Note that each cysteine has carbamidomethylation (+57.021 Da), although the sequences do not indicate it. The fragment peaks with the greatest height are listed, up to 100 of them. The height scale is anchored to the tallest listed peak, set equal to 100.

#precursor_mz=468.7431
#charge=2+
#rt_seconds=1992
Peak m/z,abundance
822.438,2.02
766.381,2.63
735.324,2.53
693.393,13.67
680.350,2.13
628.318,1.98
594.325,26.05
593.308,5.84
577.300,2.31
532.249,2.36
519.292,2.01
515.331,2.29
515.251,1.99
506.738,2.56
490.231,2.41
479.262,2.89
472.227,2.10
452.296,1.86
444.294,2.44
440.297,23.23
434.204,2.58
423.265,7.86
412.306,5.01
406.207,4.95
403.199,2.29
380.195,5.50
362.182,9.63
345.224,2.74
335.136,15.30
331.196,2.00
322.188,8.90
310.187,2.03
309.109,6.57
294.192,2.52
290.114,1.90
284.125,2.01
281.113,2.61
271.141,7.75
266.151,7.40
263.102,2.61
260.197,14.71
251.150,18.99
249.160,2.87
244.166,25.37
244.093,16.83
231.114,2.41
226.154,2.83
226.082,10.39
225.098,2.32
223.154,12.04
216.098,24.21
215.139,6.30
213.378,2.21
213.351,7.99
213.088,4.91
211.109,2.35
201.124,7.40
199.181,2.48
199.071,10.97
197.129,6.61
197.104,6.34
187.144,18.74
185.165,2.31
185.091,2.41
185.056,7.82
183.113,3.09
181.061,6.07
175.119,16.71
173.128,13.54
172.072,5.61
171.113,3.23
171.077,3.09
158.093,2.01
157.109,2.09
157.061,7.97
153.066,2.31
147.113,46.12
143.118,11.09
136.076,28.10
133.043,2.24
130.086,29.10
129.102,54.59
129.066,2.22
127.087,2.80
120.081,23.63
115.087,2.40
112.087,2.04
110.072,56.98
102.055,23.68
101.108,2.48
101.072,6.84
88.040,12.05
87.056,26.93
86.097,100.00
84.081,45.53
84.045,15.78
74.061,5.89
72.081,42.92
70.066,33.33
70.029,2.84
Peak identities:
- y1 +K, 147.113
- y2 +I, 260.197
- y3 +Y, 423.265
- y5 +GN, 594.325
- y6 +V, 693.393
- y7 +E, 822.438
- b2 +NE, 244.093
- y1-H2O, 129.102
- y1-NH3, 130.086
- y4-H2O, 519.292
- y5-NH3, 577.300
- b2-H2O, 226.082
- a1, 87.056
- a2, 216.098
- int VGN, 271.141
- int GNY, 335.136
- int VGNY, 434.204
- immonium V, 72.081
- immonium E-H2O, 84.045
- immonium K-NH3, 84.081
- immonium L/I, 86.097
- immonium K, 101.108
- immonium E, 102.055
- immonium Y, 136.076
Peptide: NEVGNYIK
Confidence: confident
Runners-up: nothing close
Modifications: none; Precursor error: +0.4 ppm; Explained intensity: 52%; Backbone bonds with an ion: 6 of 7; Order not shown by the fragments: G4-N5

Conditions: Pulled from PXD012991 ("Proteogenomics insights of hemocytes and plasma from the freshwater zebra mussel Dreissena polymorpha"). Source organism: Dreissena polymorpha. Digestion protease: trypsin. The instrument used was Q Exactive.